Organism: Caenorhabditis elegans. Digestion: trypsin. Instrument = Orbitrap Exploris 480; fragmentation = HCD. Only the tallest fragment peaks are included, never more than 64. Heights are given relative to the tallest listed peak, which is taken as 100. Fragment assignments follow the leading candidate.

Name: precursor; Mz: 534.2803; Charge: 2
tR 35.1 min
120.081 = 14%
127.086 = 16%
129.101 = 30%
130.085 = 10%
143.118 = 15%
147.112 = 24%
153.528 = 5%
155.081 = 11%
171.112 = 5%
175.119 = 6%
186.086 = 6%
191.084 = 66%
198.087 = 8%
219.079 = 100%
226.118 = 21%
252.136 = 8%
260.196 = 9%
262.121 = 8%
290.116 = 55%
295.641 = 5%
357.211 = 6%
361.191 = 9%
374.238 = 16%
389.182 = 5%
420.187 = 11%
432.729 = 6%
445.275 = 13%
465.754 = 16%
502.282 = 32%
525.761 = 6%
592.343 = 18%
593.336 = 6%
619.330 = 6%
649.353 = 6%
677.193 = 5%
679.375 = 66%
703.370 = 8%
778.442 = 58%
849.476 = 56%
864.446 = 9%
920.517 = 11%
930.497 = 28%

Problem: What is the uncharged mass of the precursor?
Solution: 1066.546 Da, found by subtracting 1.00728 from the m/z and multiplying the difference by 2.

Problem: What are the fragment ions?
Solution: y(1) +K 147.112 | y(2) +L 260.196 | y(3) +N 374.238 | y(4) +A 445.275 | y(5) +F 592.343 | y(6) +S 679.375 | y(7) +V 778.442 | y(8) +A 849.476 | y(9) +A 920.517 | b(2) +M[Oxidation]A 219.079 | b(3) +A 290.116 | b(4) +V 389.182 | y(1)-H2O 129.101 | y(1)-NH3 130.085 | y(3)-NH3 357.211 | b(2)-CH4SO 155.081 | b(3)-CH4SO 226.118 | a(2) 191.084 | a(3) 262.121 | a(4) 361.191 | p-CH4SO²⁺ 502.282 | p-NH3²⁺ 525.761 | int. AV-CO 143.118 | int. AV 171.112 | int. AN 186.086 | int. SFAN 420.187 | F immonium 120.081

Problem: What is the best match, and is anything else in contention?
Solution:
1. M[Oxidation]AAVSFANLK	99%

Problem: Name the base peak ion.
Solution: Peak at m/z 219.079, assigned b(2): the first 2 residues (MA), charge 1+.

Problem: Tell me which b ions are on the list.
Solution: b2, b3 and b4.